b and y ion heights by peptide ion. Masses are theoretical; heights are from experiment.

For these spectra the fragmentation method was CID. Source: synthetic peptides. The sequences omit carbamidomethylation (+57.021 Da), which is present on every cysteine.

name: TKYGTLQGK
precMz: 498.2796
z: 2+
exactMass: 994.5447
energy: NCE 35
masses: [204.134, 230.150, 332.193, 393.213, 445.277, 447.756, 450.235, 546.325, 551.282, 603.346, 664.366, 766.409, 792.425, 849.446]
heights: [2, 22, 2, 13, 3, 11, 2, 4, 1, 31, 2, 100, 4, 1]
label: ["y2", "b2", "y3", "b3", "y4", "y8 2+", "b4", "y5", "b5", "y6", "b6", "y7", "b7", "b8"]

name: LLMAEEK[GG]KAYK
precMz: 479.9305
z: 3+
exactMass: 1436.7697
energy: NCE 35
masses: [227.175, 376.227, 505.269, 540.788, 606.308, 662.850]
heights: [7, 1, 2, 10, 100, 9]
label: ["b2", "y5 2+", "y7 2+", "y8 2+", "y9 2+", "y10 2+"]

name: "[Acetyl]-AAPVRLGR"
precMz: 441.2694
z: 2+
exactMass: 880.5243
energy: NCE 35
masses: [175.119, 185.092, 232.140, 251.166, 282.145, 300.701, 345.224, 349.227, 354.214, 381.213, 384.746, 501.326, 537.314, 600.394, 650.398, 697.447, 707.420, 768.484]
heights: [18, 7, 9, 4, 4, 1, 29, 100, 5, 1, 45, 3, 14, 4, 4, 14, 31, 1]
label: ["y1", "b2", "y2", "y4 2+", "b3", "y5 2+", "y3", "y6 2+", "b7 2+", "b4", "y7 2+", "y4", "b5", "y5", "b6", "y6", "b7", "y7"]

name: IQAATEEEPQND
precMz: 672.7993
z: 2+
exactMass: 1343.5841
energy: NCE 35
masses: [242.150, 248.088, 313.187, 384.224, 473.199, 485.272, 602.242, 614.314, 731.284, 743.357, 860.327, 872.400, 961.375, 969.452, 1032.412, 1097.511, 1103.449]
heights: [3, 4, 3, 8, 100, 15, 29, 10, 10, 32, 18, 92, 15, 1, 6, 13, 1]
label: ["b2", "y2", "b3", "b4", "y4", "b5", "y5", "b6", "y6", "b7", "y7", "b8", "y8", "b9", "y9", "b10", "y10"]

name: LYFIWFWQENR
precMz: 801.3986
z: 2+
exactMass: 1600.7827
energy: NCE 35
masses: [277.155, 289.162, 418.204, 424.223, 533.249, 537.307, 546.263, 589.791, 663.325, 723.386, 732.342, 744.857, 870.455, 879.411, 1056.534, 1065.490, 1178.574, 1184.593, 1313.635, 1325.643, 1427.678]
heights: [14, 11, 18, 41, 4, 25, 39, 1, 22, 43, 66, 2, 40, 86, 25, 100, 24, 17, 11, 16, 5]
label: ["b2", "y2", "y3", "b3", "y7 2+", "b4", "y4", "y8 2+", "y9 2+", "b5", "y5", "y10 2+", "b6", "y6", "b7", "y7", "y8", "b8", "b9", "y9", "b10"]

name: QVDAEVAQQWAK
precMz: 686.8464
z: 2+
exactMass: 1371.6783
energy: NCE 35
masses: [218.150, 228.134, 404.229, 414.198, 415.730, 480.251, 515.769, 532.288, 543.241, 573.283, 622.817, 642.309, 660.346, 713.346, 731.383, 830.452, 841.405, 959.495, 969.464, 1030.532, 1145.559, 1155.543, 1226.580]
heights: [6, 10, 23, 6, 6, 3, 16, 32, 13, 6, 3, 19, 45, 13, 100, 58, 10, 26, 13, 16, 42, 6, 19]
label: ["y2", "b2", "y3", "b4", "y7 2+", "y8 2+", "y9 2+", "y4", "b5", "y10 2+", "y11 2+", "b6", "y5", "b7", "y6", "y7", "b8", "y8", "b9", "y9", "y10", "b10", "b11"]

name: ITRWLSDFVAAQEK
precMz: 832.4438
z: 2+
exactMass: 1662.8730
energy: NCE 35
masses: [475.251, 546.288, 645.357, 670.404, 757.436, 759.391, 792.425, 872.462, 1118.599, 1189.636, 1260.674, 1388.732, 1517.775]
heights: [14, 29, 14, 14, 14, 14, 100, 71, 43, 29, 29, 29, 14]
label: ["y4", "y5", "y6", "b5", "b6", "b13 2+", "y7", "b7", "b9", "b10", "b11", "b12", "b13"]

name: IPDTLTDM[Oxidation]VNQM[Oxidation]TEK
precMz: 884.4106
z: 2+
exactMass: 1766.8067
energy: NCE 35
masses: [326.171, 377.203, 427.219, 524.238, 540.303, 614.763, 641.350, 652.297, 671.305, 756.377, 766.340, 779.342, 827.869, 865.408, 903.413, 1002.481, 1012.444, 1116.524, 1127.471, 1228.518, 1244.583, 1341.603, 1391.618, 1442.650, 1557.677, 1621.708]
heights: [10, 10, 20, 10, 15, 10, 10, 15, 5, 70, 45, 10, 100, 40, 5, 25, 45, 15, 40, 90, 10, 15, 10, 10, 10, 10]
label: ["b3", "y3", "b4", "y4", "b5", "y10 2+", "b6", "y5", "y11 2+", "b7", "y6", "y13 2+", "y14 2+", "y7", "b8", "b9", "y8", "b10", "y9", "y10", "b11", "y11", "b12", "y12", "y13", "b14"]

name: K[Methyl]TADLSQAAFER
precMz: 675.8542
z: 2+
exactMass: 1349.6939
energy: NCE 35
masses: [244.166, 304.162, 315.203, 415.224, 430.230, 451.230, 522.267, 524.277, 543.314, 593.304, 630.346, 721.363, 758.404, 808.395, 829.441, 900.479, 921.479, 1036.506, 1047.547, 1107.543, 1176.589, 1208.591]
heights: [2, 2, 4, 1, 62, 6, 8, 2, 6, 12, 3, 9, 5, 36, 5, 11, 100, 16, 6, 30, 12, 27]
label: ["b2", "y2", "b3", "b8 2+", "b4", "y3", "y4", "b10 2+", "b5", "y5", "b6", "y6", "b7", "y7", "b8", "b9", "y8", "y9", "b10", "y10", "b11", "y11"]

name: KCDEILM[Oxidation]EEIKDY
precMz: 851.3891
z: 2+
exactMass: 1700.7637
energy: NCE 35
masses: [289.133, 297.108, 404.160, 425.203, 518.228, 533.202, 538.287, 582.749, 639.291, 646.286, 649.813, 667.330, 703.339, 759.371, 760.852, 787.342, 796.372, 906.406, 943.408, 1035.448, 1056.492, 1164.491, 1169.576, 1277.575, 1298.618, 1405.670, 1413.645, 1573.676]
heights: [3, 1, 6, 21, 4, 3, 16, 5, 3, 14, 4, 6, 3, 22, 100, 4, 12, 10, 14, 10, 19, 32, 8, 64, 9, 4, 6, 13]
label: ["b2", "y2", "b3", "y3", "b8 2+", "b4", "y4", "b9 2+", "b10 2+", "b5", "y10 2+", "y5", "b11 2+", "b6", "b12 2+", "y12 2+", "y6", "b7", "y7", "b8", "y8", "b9", "y9", "b10", "y10", "b11", "y11", "y12"]